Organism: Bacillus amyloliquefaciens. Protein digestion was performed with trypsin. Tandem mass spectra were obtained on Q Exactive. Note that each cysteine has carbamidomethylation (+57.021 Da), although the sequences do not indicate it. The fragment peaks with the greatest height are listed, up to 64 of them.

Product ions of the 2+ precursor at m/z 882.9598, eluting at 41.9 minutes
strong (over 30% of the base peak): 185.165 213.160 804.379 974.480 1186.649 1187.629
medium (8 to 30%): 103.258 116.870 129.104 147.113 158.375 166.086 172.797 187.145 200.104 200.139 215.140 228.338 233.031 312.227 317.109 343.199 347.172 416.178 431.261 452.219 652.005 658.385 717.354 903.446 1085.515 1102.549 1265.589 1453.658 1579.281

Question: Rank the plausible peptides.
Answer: VIVSTYQAVSGAGNEAAK
P(correct): 99%
Competing matches: none

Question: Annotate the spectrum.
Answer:
147.113  y1
185.165  a2
200.104  internal-QA
200.139  y2-H2O
213.160  b2
312.227  b3
717.354  y8
804.379  y9
903.446  y10
974.480  y11
1085.515  y12-NH3
1102.549  y12
1265.589  y13

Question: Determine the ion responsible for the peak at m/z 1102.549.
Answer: The annotation at m/z 1102.549 is y12, which stands for the last 12 residues (QAVSGAGNEAAK), charge 1+.

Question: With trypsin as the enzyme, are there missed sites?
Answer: No missed sites.

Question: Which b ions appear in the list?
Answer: b2 and b3.

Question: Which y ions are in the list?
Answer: y1, y8, y9, y10, y11, y12 and y13.